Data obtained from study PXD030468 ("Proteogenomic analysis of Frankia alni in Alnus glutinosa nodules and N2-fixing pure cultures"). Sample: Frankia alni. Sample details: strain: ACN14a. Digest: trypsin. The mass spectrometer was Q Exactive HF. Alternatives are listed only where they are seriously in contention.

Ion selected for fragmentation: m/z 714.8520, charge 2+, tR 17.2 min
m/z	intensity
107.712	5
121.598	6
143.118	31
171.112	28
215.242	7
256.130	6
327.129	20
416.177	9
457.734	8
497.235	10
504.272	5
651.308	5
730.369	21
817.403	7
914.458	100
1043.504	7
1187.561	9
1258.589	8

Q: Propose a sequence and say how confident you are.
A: AVAGSEPSPEGNVSK
Estimated probability: 99%

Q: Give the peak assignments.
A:
| m/z | ion |
|---|---|
| 504.27 | y5 |
| 730.37 | y7 +PE |
| 817.40 | y8 +S |
| 914.46 | y9 +P |
| 457.73 | y9^2 |
| 1043.50 | y10 +E |
| 1187.56 | y12 +GS |
| 1258.59 | y13 +A |
| 171.11 | b2 +AV |
| 497.24 | b6-H2O |
| 143.12 | a2 |

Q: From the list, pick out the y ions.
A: y5, y7, y8, y9, y10, y12 and y13.

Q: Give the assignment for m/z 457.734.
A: The m/z 457.734 peak is y9^2, meaning the last 9 residues (PSPEGNVSK), charge 2+.